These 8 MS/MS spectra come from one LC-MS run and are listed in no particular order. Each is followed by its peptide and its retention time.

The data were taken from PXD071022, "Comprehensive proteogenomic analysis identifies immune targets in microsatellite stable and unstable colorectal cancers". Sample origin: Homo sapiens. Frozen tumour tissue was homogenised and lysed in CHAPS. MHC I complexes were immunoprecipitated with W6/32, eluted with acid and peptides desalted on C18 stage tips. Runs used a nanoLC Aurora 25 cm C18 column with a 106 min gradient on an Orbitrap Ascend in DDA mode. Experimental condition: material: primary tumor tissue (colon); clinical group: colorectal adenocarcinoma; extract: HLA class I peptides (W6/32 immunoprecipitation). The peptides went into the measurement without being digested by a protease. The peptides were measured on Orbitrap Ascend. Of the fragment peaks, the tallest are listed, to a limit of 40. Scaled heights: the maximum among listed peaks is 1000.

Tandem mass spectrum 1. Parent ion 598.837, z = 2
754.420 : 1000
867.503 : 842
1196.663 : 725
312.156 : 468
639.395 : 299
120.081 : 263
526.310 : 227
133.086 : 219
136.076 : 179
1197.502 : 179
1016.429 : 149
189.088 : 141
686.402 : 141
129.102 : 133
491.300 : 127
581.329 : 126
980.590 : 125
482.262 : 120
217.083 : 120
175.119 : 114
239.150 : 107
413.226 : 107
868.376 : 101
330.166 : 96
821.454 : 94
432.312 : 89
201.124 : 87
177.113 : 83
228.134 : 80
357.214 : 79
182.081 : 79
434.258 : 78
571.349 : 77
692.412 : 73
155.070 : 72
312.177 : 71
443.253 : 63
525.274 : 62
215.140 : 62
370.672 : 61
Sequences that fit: {"DTIIDIITHR": "high"}
Fragment ions: y1 = 175.119; a2 = 189.088; TI internal = 215.140; b2 = 217.083; b3-18 = 312.156; y2 = 312.177; b3 = 330.166; y3 = 413.226; y7^2+ = 434.258; b4 = 443.253; y4 = 526.310; y5 = 639.395; y6 = 754.420; y7 = 867.503; y8 = 980.590; prec = 1196.663
RT: 102.7 min

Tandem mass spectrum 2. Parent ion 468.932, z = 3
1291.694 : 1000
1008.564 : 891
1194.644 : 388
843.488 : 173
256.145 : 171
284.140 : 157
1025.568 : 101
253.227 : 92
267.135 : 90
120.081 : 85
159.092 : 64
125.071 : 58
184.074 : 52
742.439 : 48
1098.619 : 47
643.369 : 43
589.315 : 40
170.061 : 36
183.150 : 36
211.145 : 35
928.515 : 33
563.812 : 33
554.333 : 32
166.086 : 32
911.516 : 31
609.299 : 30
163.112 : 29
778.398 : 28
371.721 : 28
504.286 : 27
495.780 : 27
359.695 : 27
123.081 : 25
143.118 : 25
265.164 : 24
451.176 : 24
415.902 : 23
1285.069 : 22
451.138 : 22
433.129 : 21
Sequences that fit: {"LPWPFRNKVTF": "high"}
Fragment ions: imm(F) = 120.081; imm(W) = 159.092; y1 = 166.086; a2 = 183.150; b2 = 211.145; PW-28 internal = 256.145; y2 = 267.135; PW internal = 284.140; y8-18^2+ = 495.780; y9-17^2+ = 589.315; PFRNK internal = 643.369; PFRNKV internal = 742.439; y7 = 911.516; y8 = 1008.564; y9 = 1194.644; y10 = 1291.694
RT: 105.8 min

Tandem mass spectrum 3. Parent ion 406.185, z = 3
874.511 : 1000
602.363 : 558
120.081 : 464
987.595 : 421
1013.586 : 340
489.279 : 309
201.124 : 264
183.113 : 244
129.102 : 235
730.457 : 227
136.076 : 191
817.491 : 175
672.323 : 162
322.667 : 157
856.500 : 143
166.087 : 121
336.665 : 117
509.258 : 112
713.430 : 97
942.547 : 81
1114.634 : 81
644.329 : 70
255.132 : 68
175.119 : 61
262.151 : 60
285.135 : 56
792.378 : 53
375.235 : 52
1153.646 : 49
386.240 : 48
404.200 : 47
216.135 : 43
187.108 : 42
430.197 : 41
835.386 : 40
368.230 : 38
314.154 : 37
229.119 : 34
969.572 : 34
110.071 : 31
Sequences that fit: {"TRHNYYESF": "high"}
Fragment ions: imm(H) = 110.071; imm(F) = 120.081; imm(Y) = 136.076; y1 = 166.087; b4^2+ = 255.132; b5^2+ = 336.665; b4 = 509.258; a5 = 644.329; b5 = 672.323; b6 = 835.386
Likely also present: EVIGSKLNISR, charge 3, m/z 405.91; its peaks: y1 = 175.119; b2 = 229.119; y2 = 262.151; y3 = 375.235; y4 = 489.279; y5 = 602.363; y6 = 730.457; y7 = 817.491; y8 = 874.511; y9 = 987.595
RT: 49.8 min

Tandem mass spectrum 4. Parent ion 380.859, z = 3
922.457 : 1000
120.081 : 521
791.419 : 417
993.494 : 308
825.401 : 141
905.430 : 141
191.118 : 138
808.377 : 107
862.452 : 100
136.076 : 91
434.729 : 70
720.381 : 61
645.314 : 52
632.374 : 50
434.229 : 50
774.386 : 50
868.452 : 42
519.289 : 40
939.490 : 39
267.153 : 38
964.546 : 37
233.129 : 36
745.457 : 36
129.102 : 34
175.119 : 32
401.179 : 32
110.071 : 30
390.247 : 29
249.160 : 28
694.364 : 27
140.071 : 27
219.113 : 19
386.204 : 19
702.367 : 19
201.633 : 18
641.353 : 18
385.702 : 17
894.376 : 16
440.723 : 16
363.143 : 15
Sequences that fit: {"FAPYERRAM": "high"}
Fragment ions: imm(F) = 120.081; imm(Y) = 136.076; a2 = 191.118; b2 = 219.113; y4^2+ = 267.153; y5-17 = 645.314; PYERR internal = 702.367; y6-17 = 808.377; y6 = 825.401; y7-17 = 905.430; y7 = 922.457; y8 = 993.494
RT: 41.1 min

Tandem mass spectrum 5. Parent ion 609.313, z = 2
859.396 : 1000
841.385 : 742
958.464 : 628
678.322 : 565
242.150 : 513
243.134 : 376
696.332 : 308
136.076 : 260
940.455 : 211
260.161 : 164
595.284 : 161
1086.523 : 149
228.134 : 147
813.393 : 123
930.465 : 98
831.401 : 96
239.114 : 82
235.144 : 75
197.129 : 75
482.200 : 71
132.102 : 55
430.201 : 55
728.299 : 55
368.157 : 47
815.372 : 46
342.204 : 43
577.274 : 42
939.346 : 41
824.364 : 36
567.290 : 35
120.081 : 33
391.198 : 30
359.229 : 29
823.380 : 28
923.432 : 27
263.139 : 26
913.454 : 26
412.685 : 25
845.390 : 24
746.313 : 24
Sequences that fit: {"THENLTYVQL": "high"}
Fragment ions: y1 = 132.102; imm(Y) = 136.076; NL internal = 228.134; YV-28 internal = 235.144; b2 = 239.114; y2-18 = 242.150; y2-17 = 243.134; y2 = 260.161; YV internal = 263.139; y3-17 = 342.204; y3 = 359.229; b3 = 368.157; YVQ internal = 391.198; b7^2+ = 430.201; b4 = 482.200; a5 = 567.290; b5-18 = 577.274; b5 = 595.284; b6-18 = 678.322; b6 = 696.332; a7 = 831.401; b7-18 = 841.385; b7 = 859.396; a8 = 930.465; b8-18 = 940.455; b8 = 958.464; b9 = 1086.523
RT: 75.3 min

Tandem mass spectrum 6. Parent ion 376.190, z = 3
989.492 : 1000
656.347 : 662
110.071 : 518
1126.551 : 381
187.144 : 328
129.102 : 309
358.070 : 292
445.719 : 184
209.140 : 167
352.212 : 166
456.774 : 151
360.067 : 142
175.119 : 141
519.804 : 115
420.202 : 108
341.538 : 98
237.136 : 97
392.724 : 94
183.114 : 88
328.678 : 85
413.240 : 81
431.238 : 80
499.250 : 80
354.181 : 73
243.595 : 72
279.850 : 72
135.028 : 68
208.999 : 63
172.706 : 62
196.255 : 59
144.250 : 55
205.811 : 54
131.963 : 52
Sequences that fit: {"HVQRADMNR": "high"}
Fragment ions: imm(H) = 110.071; y1 = 175.119; a2 = 209.140; b2 = 237.136; b6^2+ = 354.181; y3 = 420.202; y7^2+ = 445.719; y8 = 989.492; prec = 1126.551
RT: 10.0 min

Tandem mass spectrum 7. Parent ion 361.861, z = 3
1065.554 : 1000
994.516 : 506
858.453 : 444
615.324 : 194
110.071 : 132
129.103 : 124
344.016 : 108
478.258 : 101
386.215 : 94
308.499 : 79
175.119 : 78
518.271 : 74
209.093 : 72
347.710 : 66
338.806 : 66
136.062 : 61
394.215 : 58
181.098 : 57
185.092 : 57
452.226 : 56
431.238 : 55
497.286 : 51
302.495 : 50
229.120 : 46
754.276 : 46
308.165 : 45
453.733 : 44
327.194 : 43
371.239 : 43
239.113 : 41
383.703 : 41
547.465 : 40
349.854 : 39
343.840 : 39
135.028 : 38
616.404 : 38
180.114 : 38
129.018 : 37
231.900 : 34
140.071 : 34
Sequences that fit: {"QPSRPSNRAA": "high"}
Fragment ions: b2-17 = 209.093; y6^2+ = 308.165; y7^2+ = 386.215; y4 = 431.238; b4-17 = 452.226; b8-17^2+ = 453.733; y9^2+ = 478.258; y5 = 518.271; y6 = 615.324; y8 = 858.453; b9 = 994.516
RT: 9.7 min

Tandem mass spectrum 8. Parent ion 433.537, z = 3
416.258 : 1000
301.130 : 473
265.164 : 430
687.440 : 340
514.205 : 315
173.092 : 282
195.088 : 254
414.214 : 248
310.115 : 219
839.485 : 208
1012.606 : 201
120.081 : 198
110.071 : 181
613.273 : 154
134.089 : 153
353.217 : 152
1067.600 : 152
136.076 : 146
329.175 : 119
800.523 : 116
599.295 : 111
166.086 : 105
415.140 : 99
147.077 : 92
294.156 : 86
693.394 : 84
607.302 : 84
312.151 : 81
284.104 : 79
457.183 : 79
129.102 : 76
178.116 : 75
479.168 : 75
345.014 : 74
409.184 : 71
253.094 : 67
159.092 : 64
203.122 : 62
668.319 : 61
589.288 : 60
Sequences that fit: {"YHIQGSVGHDW": "high"}
Fragment ions: imm(H) = 110.071; imm(Y) = 136.076; imm(W) = 159.092; VGH internal = 294.156; b2 = 301.130; GHD internal = 310.115; VGHD internal = 409.184; b3 = 414.214; y3 = 457.183; y4 = 514.205; b5 = 599.295; y5 = 613.273; b6-18 = 668.319
RT: 58.1 min